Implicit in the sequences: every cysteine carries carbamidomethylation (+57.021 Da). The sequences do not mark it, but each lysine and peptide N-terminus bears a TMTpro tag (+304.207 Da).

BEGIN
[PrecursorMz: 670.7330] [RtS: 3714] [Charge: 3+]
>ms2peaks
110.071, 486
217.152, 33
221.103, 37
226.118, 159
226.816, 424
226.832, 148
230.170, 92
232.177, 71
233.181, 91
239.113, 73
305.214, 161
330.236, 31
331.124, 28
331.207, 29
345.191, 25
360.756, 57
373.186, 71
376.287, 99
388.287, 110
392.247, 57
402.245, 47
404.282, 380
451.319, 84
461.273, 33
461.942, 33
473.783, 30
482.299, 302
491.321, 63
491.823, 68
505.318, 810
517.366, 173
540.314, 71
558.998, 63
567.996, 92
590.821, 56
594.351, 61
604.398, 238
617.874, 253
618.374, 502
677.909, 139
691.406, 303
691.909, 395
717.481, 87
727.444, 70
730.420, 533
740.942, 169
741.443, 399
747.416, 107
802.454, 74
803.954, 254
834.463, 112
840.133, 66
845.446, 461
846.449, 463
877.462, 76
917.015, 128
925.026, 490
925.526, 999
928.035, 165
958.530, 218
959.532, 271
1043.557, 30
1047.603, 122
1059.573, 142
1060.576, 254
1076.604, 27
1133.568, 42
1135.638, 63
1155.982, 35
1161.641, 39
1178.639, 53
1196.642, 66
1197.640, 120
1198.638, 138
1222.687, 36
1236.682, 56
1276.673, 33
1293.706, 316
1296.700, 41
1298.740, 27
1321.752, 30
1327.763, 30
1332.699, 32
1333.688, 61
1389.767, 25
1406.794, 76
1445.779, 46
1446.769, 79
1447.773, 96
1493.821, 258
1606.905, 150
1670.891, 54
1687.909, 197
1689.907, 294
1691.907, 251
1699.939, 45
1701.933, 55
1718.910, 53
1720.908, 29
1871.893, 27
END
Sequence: VISIGTGDNEKLR, probability 99%
Chemical formula: C75[13C]14H154N20[15N]4O27; Mass error: +0.3 ppm; Share of listed intensity explained: 20%; Bond coverage: 9 of 12; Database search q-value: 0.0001; Order not shown by the fragments: G7-D8, K11-R13
Peaks accounted for:
- whole tag, 305.214
- y3++, 360.756
- a1, 376.287
- b1, 404.282
- y5-NH3++, 473.783
- y5++, 482.299
- b2, 517.366
- b3, 604.398
- b4, 717.481
- y11++, 747.416
- y12++, 803.954
- b8, 1047.603
- y7, 1135.638
- b9, 1161.641
- y8, 1236.682
- y9-NH3, 1276.673
- y9, 1293.706
- y10-NH3, 1389.767
- y10, 1406.794
- y11, 1493.821
- y12, 1606.905

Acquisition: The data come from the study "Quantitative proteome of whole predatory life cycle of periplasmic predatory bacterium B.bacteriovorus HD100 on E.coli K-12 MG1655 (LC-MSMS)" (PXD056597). The sample was taken from Bdellovibrio bacteriovorus HD100. Experimental condition: strain: HD100 and K-12 MG1655; material: cell pellet; genotype: wild type; medium: Ca/HEPES buffer. Digestion of the proteins employed trypsin. MS instrument: Orbitrap Fusion Lumos.